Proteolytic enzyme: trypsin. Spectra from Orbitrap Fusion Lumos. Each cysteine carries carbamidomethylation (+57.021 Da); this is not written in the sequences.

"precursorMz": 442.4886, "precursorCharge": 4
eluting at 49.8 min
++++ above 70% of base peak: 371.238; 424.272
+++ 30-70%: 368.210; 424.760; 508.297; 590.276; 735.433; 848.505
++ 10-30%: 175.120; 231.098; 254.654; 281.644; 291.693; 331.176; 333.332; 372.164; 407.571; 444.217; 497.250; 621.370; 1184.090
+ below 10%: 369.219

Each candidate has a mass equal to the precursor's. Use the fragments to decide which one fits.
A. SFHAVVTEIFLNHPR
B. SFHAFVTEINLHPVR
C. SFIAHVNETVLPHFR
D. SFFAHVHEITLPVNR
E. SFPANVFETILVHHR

Answer: B (SFHAFVTEINLHPVR). Counting the matched b and y ions gives 2 for A, 10 for B, 1 for C, 2 for D and 1 for E.

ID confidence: 0.99
Ions assigned: 371.238 [y3], 590.276 [b5], 508.297 [y4], 735.433 [y6], 424.760 [y7++], 368.210 [y6++], 848.505 [y7], 372.164 [b3], 231.098 [int TE], 175.120 [y1], 254.654 [y4++]